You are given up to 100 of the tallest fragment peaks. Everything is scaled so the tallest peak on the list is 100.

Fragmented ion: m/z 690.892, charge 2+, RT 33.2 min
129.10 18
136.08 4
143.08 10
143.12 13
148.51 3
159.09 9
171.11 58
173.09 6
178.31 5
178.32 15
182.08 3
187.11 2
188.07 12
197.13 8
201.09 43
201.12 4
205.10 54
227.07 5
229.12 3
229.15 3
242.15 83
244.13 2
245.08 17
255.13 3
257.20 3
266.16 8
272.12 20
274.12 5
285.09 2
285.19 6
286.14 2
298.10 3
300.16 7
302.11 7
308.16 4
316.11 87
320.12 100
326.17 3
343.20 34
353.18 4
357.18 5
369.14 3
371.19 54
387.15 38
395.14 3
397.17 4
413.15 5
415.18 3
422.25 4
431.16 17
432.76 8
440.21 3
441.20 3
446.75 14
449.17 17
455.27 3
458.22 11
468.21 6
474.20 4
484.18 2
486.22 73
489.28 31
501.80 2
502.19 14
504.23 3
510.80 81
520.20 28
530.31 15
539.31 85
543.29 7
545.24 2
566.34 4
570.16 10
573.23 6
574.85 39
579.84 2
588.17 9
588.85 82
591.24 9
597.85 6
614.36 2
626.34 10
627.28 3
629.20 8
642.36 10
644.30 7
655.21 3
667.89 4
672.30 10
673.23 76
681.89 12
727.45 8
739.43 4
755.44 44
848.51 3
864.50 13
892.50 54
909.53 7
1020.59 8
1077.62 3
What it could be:
1. SGRLEVLHKGVW [99%]
Modified residues: none | Formula: C63H101N19O16 | Calculated mass: 1379.7674 Da | Protein: CD5 antigen-like (CD5L, O43866) | Location: 254-265 | Taxon: Homo sapiens | Measured neutral mass: 1379.769 Da
Fragment ions: y(1) at 205.10; y(4) at 489.28; y(5) at 626.34; y(6) at 739.43; b(5) at 543.29; b(6) at 642.36; b(7) at 755.44; b(8) at 892.50; b(8)^2+ at 446.75; b(9) at 1020.59; b(9)^2+ at 510.80; b(10) at 1077.62; b(10)^2+ at 539.31; b(11)^2+ at 588.85; b(9)-H2O^2+ at 501.80; b(10)-H2O^2+ at 530.31; b(11)-H2O^2+ at 579.84; a(6) at 614.36; a(7) at 727.45; a(8) at 864.50; parent-H2O^2+ at 681.89; int(KGV) at 285.19; int(HKGV) at 422.25; imm(W) at 159.09

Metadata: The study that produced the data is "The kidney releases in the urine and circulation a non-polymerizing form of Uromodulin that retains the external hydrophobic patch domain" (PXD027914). The sample material stems from Homo sapiens. The sample: method: Orbitrap Fusion Lumos, chymotrypsin digest, EThcD. For digestion, chymotrypsin was used. Fragment ions were generated by HCD.